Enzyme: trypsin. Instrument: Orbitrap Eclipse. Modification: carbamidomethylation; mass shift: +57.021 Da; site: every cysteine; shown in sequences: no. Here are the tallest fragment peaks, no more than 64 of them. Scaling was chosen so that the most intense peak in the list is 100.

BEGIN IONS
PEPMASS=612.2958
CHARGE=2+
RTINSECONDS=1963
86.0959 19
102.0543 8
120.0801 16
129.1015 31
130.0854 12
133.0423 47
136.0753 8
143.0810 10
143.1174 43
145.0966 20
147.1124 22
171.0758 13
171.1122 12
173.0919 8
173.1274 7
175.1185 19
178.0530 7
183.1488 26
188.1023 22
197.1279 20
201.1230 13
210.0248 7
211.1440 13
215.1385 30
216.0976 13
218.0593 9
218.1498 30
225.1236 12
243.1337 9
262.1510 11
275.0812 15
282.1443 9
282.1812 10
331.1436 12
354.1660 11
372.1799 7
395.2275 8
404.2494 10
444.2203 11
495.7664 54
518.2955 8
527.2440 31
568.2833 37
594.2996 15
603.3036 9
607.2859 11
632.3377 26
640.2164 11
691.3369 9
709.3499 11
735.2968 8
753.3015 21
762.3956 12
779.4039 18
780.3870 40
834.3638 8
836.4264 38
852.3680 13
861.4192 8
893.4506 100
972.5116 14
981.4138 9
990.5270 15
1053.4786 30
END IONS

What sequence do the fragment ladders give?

The precursor appears at m/z 612.2958 with charge 2+; its neutral mass is 1222.577 Da.

Reading from the C-terminal end, the y series starts at water plus a proton (19.018):
y1 147.1124: +128.0946 = K
y2 218.1498: +71.0374 = A
y4 404.2494: +186.0996 = a gap that fits S + V (order open)
y5 518.2955: +114.0461 = N
y6 632.3377: +114.0422 = N
y7 779.4039: +147.0662 = F
y8 836.4264: +57.0225 = G
y9 893.4506: +57.0242 = G
y10 1053.4786: +160.0280 = C(+57.02)
From the final y ion to the whole peptide (MH+): 170.11 = a gap that fits A + V, or G + L/I (order open)

Series: b; read from: N-terminus; start: a proton (1.007):
b2 171.1122: +170.1049 = a gap that fits A + V, or G + L/I (order open)
b3 331.1436: +160.0314 = C(+57.02)

That gives (170.1049 Da)CGGFNN(186.0996 Da)AK; these steps do not settle the rest.

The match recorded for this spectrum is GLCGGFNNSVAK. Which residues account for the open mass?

GL accounts for the 170.1049 gap (calc. 170.106).
SV accounts for the 186.0996 gap (calc. 186.100).
Calculated mass 1222.576 Da; observed 1222.577 Da.

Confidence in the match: secure
Assignments: 147.1124 is y1, 218.1498 is y2, 404.2494 is y4, 518.2955 is y5, 632.3377 is y6, 779.4039 is y7, 836.4264 is y8, 893.4506 is y9, 1053.4786 is y10, 527.2440 is y10^2, 171.1122 is b2, 331.1436 is b3, 129.1015 is y1-H2O, 130.0854 is y1-NH3, 201.1230 is y2-NH3, 143.1174 is a2, 275.0812 is int. CGG, 86.0959 is imm(L/I), 120.0801 is imm(F), 133.0423 is imm(C(cam))